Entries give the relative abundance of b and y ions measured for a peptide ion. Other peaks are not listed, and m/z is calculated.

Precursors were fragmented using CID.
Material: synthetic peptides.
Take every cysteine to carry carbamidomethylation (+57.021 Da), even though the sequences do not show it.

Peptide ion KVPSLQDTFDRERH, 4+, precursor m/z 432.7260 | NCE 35
mass 538.249; RelativeIntensity 100.0; assignment y8++
mass 602.279; RelativeIntensity 49.8; assignment y9++
mass 401.855; RelativeIntensity 37.1; assignment y9+++
mass 327.203; RelativeIntensity 31.3; assignment b6++
mass 500.911; RelativeIntensity 27.4; assignment y12+++
mass 525.340; RelativeIntensity 25.9; assignment b5
mass 412.255; RelativeIntensity 22.3; assignment b4
mass 480.736; RelativeIntensity 15.3; assignment y7++
mass 228.171; RelativeIntensity 7.8; assignment b2
mass 206.631; RelativeIntensity 7.0; assignment b4++
mass 359.169; RelativeIntensity 6.6; assignment y8+++
mass 263.173; RelativeIntensity 6.4; assignment b5++
mass 533.934; RelativeIntensity 5.2; assignment y13+++
mass 384.716; RelativeIntensity 3.6; assignment b7++
mass 468.560; RelativeIntensity 2.8; assignment y11+++
mass 653.398; RelativeIntensity 2.5; assignment b6
mass 299.164; RelativeIntensity 2.5; assignment y4++
mass 156.077; RelativeIntensity 2.4; assignment y1
mass 439.550; RelativeIntensity 2.2; assignment y10+++
mass 320.826; RelativeIntensity 2.0; assignment y7+++
mass 325.223; RelativeIntensity 1.9; assignment b3
mass 356.678; RelativeIntensity 1.7; assignment y5++
mass 312.178; RelativeIntensity 1.0; assignment y2
mass 658.821; RelativeIntensity 0.9; assignment y10++
mass 566.288; RelativeIntensity 0.7; assignment b10++
mass 768.425; RelativeIntensity 0.6; assignment b7
mass 441.220; RelativeIntensity 0.3; assignment y3
mass 472.909; RelativeIntensity 0.3; assignment b12+++
mass 702.337; RelativeIntensity 0.2; assignment y11++
mass 597.322; RelativeIntensity 0.2; assignment y4
mass 287.144; RelativeIntensity 0.2; assignment y6+++
mass 163.115; RelativeIntensity 0.1; assignment b3++
mass 199.779; RelativeIntensity 0.1; assignment y4+++
mass 238.121; RelativeIntensity 0.1; assignment y5+++
mass 712.349; RelativeIntensity 0.1; assignment y5
mass 644.338; RelativeIntensity 0.1; assignment b11++
mass 800.397; RelativeIntensity 0.1; assignment y13++
mass 869.473; RelativeIntensity 0.1; assignment b8
mass 435.240; RelativeIntensity 0.1; assignment b8++

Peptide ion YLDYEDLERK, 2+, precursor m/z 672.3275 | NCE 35
mass 1067.500; RelativeIntensity 100.0; assignment y8
mass 534.254; RelativeIntensity 73.0; assignment y8++
mass 952.473; RelativeIntensity 59.0; assignment y7
mass 545.341; RelativeIntensity 47.5; assignment y4
mass 789.410; RelativeIntensity 40.6; assignment y6
mass 660.367; RelativeIntensity 38.6; assignment y5
mass 590.796; RelativeIntensity 32.7; assignment y9++
mass 392.182; RelativeIntensity 31.5; assignment b3
mass 476.740; RelativeIntensity 29.4; assignment y7++
mass 303.214; RelativeIntensity 24.4; assignment y2
mass 799.314; RelativeIntensity 18.9; assignment b6
mass 277.155; RelativeIntensity 16.7; assignment b2
mass 1197.542; RelativeIntensity 14.6; assignment b9
mass 1041.441; RelativeIntensity 10.1; assignment b8
mass 432.257; RelativeIntensity 7.9; assignment y3
mass 1180.584; RelativeIntensity 5.0; assignment y9
mass 684.288; RelativeIntensity 4.1; assignment b5
mass 555.245; RelativeIntensity 3.8; assignment b4
mass 599.275; RelativeIntensity 3.4; assignment b9++
mass 912.399; RelativeIntensity 3.1; assignment b7
mass 395.209; RelativeIntensity 2.4; assignment y6++
mass 330.687; RelativeIntensity 0.2; assignment y5++

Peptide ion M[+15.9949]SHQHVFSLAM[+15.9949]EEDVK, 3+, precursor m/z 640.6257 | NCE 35
mass 837.366; RelativeIntensity 100.0; assignment y7
mass 837.848; RelativeIntensity 100.0; assignment b14++
mass 619.293; RelativeIntensity 88.3; assignment y5
mass 766.329; RelativeIntensity 45.4; assignment y6
mass 577.774; RelativeIntensity 41.9; assignment b10++
mass 887.382; RelativeIntensity 30.6; assignment b15++
mass 368.663; RelativeIntensity 30.1; assignment b6++
mass 442.198; RelativeIntensity 30.0; assignment b7++
mass 1037.482; RelativeIntensity 27.6; assignment y9
mass 592.779; RelativeIntensity 22.8; assignment y10++
mass 542.256; RelativeIntensity 21.9; assignment b9++
mass 736.320; RelativeIntensity 18.7; assignment b6
mass 485.714; RelativeIntensity 17.4; assignment b8++
mass 1184.550; RelativeIntensity 15.6; assignment y10
mass 843.401; RelativeIntensity 15.4; assignment y14++
mass 715.813; RelativeIntensity 15.1; assignment b12++
mass 246.181; RelativeIntensity 12.9; assignment y2
mass 419.187; RelativeIntensity 12.7; assignment y7++
mass 490.251; RelativeIntensity 11.7; assignment y4
mass 519.245; RelativeIntensity 11.3; assignment y9++
mass 950.450; RelativeIntensity 11.1; assignment y8
mass 319.129; RelativeIntensity 9.6; assignment b5++
mass 780.334; RelativeIntensity 9.1; assignment b13++
mass 883.388; RelativeIntensity 8.9; assignment b7
mass 651.292; RelativeIntensity 8.7; assignment b11++
mass 475.729; RelativeIntensity 6.7; assignment y8++
mass 886.917; RelativeIntensity 6.1; assignment y15++
mass 710.842; RelativeIntensity 5.1; assignment y12++
mass 970.420; RelativeIntensity 4.6; assignment b8
mass 774.872; RelativeIntensity 4.4; assignment y13++
mass 500.192; RelativeIntensity 4.2; assignment b4
mass 310.150; RelativeIntensity 4.0; assignment y5++
mass 1154.541; RelativeIntensity 3.4; assignment b10
mass 361.208; RelativeIntensity 3.3; assignment y3
mass 1083.504; RelativeIntensity 3.2; assignment b9
mass 372.134; RelativeIntensity 2.1; assignment b3
mass 235.075; RelativeIntensity 2.1; assignment b2
mass 383.668; RelativeIntensity 1.6; assignment y6++
mass 250.600; RelativeIntensity 0.7; assignment b4++
mass 1283.619; RelativeIntensity 0.7; assignment y11
mass 1420.678; RelativeIntensity 0.3; assignment y12

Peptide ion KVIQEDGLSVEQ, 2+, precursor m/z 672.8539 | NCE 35
mass 1069.589; RelativeIntensity 100.0; assignment b10
mass 1198.631; RelativeIntensity 73.4; assignment b11
mass 883.488; RelativeIntensity 71.6; assignment b8
mass 462.219; RelativeIntensity 32.2; assignment y4
mass 970.520; RelativeIntensity 27.5; assignment b9
mass 599.819; RelativeIntensity 22.0; assignment b11++
mass 1004.453; RelativeIntensity 21.7; assignment y9
mass 276.119; RelativeIntensity 21.6; assignment y2
mass 469.313; RelativeIntensity 16.4; assignment b4
mass 598.356; RelativeIntensity 13.8; assignment b5
mass 713.383; RelativeIntensity 13.6; assignment b6
mass 876.395; RelativeIntensity 12.4; assignment y8
mass 341.255; RelativeIntensity 10.8; assignment b3
mass 632.325; RelativeIntensity 10.6; assignment y6
mass 747.352; RelativeIntensity 10.3; assignment y7
mass 375.187; RelativeIntensity 8.0; assignment y3
mass 1117.537; RelativeIntensity 4.6; assignment y10
mass 535.298; RelativeIntensity 4.1; assignment b10++
mass 770.404; RelativeIntensity 3.9; assignment b7
mass 575.304; RelativeIntensity 2.6; assignment y5
mass 357.195; RelativeIntensity 2.2; assignment b6++
mass 228.171; RelativeIntensity 1.4; assignment b2
mass 485.764; RelativeIntensity 1.0; assignment b9++
mass 442.248; RelativeIntensity 0.6; assignment b8++
mass 1216.606; RelativeIntensity 0.4; assignment y11

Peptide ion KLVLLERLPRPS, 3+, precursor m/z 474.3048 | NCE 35
mass 646.906; RelativeIntensity 100.0; assignment y11++
mass 590.364; RelativeIntensity 71.0; assignment y10++
mass 540.830; RelativeIntensity 14.7; assignment y9++
mass 363.224; RelativeIntensity 3.9; assignment y6++
mass 609.906; RelativeIntensity 3.4; assignment b10++
mass 484.288; RelativeIntensity 2.5; assignment y8++
mass 456.257; RelativeIntensity 2.3; assignment y4
mass 427.746; RelativeIntensity 1.2; assignment y7++
mass 569.341; RelativeIntensity 1.0; assignment y5
mass 426.787; RelativeIntensity 0.7; assignment b7++
mass 242.186; RelativeIntensity 0.7; assignment b2
mass 454.339; RelativeIntensity 0.7; assignment b4
mass 341.255; RelativeIntensity 0.5; assignment b3
mass 203.103; RelativeIntensity 0.5; assignment y2
mass 696.465; RelativeIntensity 0.4; assignment b6
mass 531.855; RelativeIntensity 0.3; assignment b9++
mass 725.442; RelativeIntensity 0.3; assignment y6
mass 483.329; RelativeIntensity 0.3; assignment b8++
mass 567.423; RelativeIntensity 0.3; assignment b5
mass 359.204; RelativeIntensity 0.2; assignment y3
mass 228.632; RelativeIntensity 0.1; assignment y4++
mass 285.174; RelativeIntensity 0.1; assignment y5++
mass 348.736; RelativeIntensity 0.1; assignment b6++
mass 965.651; RelativeIntensity 0.1; assignment b8
mass 967.568; RelativeIntensity 0.1; assignment y8
mass 854.484; RelativeIntensity 0.1; assignment y7
mass 1080.652; RelativeIntensity 0.1; assignment y9
mass 180.106; RelativeIntensity 0.1; assignment y3++
mass 284.215; RelativeIntensity 0.1; assignment b5++
mass 1062.703; RelativeIntensity 0.1; assignment b9
mass 171.131; RelativeIntensity 0.1; assignment b3++

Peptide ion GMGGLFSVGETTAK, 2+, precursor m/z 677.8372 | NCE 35
mass 939.478; RelativeIntensity 100.0; assignment y9
mass 792.410; RelativeIntensity 79.8; assignment y8
mass 606.309; RelativeIntensity 77.0; assignment y6
mass 705.378; RelativeIntensity 32.8; assignment y7
mass 649.326; RelativeIntensity 31.8; assignment y13++
mass 563.265; RelativeIntensity 30.2; assignment b6
mass 416.196; RelativeIntensity 25.0; assignment b5
mass 650.297; RelativeIntensity 22.5; assignment b7
mass 583.806; RelativeIntensity 20.2; assignment y12++
mass 549.288; RelativeIntensity 18.1; assignment y5
mass 749.365; RelativeIntensity 16.4; assignment b8
mass 420.245; RelativeIntensity 14.2; assignment y4
mass 1166.605; RelativeIntensity 10.8; assignment y12
mass 1052.562; RelativeIntensity 9.8; assignment y10
mass 1036.477; RelativeIntensity 8.1; assignment b11
mass 1109.584; RelativeIntensity 7.4; assignment y11
mass 1208.562; RelativeIntensity 7.0; assignment b13
mass 319.198; RelativeIntensity 6.8; assignment y3
mass 935.429; RelativeIntensity 6.7; assignment b10
mass 806.387; RelativeIntensity 6.6; assignment b9
mass 555.295; RelativeIntensity 5.5; assignment y11++
mass 470.243; RelativeIntensity 5.2; assignment y9++
mass 1137.525; RelativeIntensity 5.0; assignment b12
mass 303.112; RelativeIntensity 3.4; assignment b4
mass 218.150; RelativeIntensity 3.4; assignment y2
mass 246.091; RelativeIntensity 2.7; assignment b3
mass 353.193; RelativeIntensity 2.4; assignment y7++

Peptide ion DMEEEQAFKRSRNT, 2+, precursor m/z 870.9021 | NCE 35
mass 813.389; RelativeIntensity 100.0; assignment y13++
mass 754.352; RelativeIntensity 15.9; assignment b12++
mass 683.347; RelativeIntensity 15.8; assignment y11++
mass 554.305; RelativeIntensity 12.2; assignment y9++
mass 554.734; RelativeIntensity 12.2; assignment b9++
mass 618.826; RelativeIntensity 9.5; assignment y10++
mass 477.242; RelativeIntensity 4.0; assignment y4
mass 833.298; RelativeIntensity 2.5; assignment b7
mass 747.868; RelativeIntensity 2.4; assignment y12++
mass 632.785; RelativeIntensity 2.2; assignment b10++
mass 633.343; RelativeIntensity 2.2; assignment y5
mass 1264.563; RelativeIntensity 2.1; assignment b10
mass 761.438; RelativeIntensity 1.6; assignment y6
mass 634.202; RelativeIntensity 1.6; assignment b5
mass 980.367; RelativeIntensity 1.3; assignment b8
mass 376.117; RelativeIntensity 1.0; assignment b3
mass 505.160; RelativeIntensity 1.0; assignment b4
mass 390.210; RelativeIntensity 0.9; assignment y3
mass 1351.595; RelativeIntensity 0.7; assignment b11
mass 979.543; RelativeIntensity 0.7; assignment y8
mass 490.275; RelativeIntensity 0.6; assignment y8++
mass 908.506; RelativeIntensity 0.6; assignment y7
mass 454.757; RelativeIntensity 0.6; assignment y7++
mass 676.301; RelativeIntensity 0.5; assignment b11++
mass 1236.644; RelativeIntensity 0.4; assignment y10
mass 1107.602; RelativeIntensity 0.4; assignment y9
mass 1108.462; RelativeIntensity 0.3; assignment b9
mass 247.075; RelativeIntensity 0.2; assignment b2
mass 1365.687; RelativeIntensity 0.1; assignment y11

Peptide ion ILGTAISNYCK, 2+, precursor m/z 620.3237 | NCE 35
mass 1013.472; RelativeIntensity 100.0; assignment y9
mass 671.282; RelativeIntensity 55.5; assignment y5
mass 784.366; RelativeIntensity 54.5; assignment y6
mass 855.403; RelativeIntensity 36.3; assignment y7
mass 569.366; RelativeIntensity 23.2; assignment b6
mass 456.282; RelativeIntensity 16.9; assignment b5
mass 227.175; RelativeIntensity 15.9; assignment b2
mass 584.250; RelativeIntensity 15.8; assignment y4
mass 507.240; RelativeIntensity 13.1; assignment y9++
mass 563.782; RelativeIntensity 12.3; assignment y10++
mass 956.451; RelativeIntensity 7.8; assignment y8
mass 428.205; RelativeIntensity 7.5; assignment y7++
mass 470.207; RelativeIntensity 6.5; assignment y3
mass 385.245; RelativeIntensity 6.5; assignment b4
mass 1093.535; RelativeIntensity 6.3; assignment b10
mass 307.143; RelativeIntensity 4.7; assignment y2
mass 284.197; RelativeIntensity 3.0; assignment b3
mass 1126.556; RelativeIntensity 2.9; assignment y10
mass 933.504; RelativeIntensity 2.9; assignment b9
mass 770.441; RelativeIntensity 2.6; assignment b8
mass 656.398; RelativeIntensity 2.2; assignment b7
mass 478.729; RelativeIntensity 0.4; assignment y8++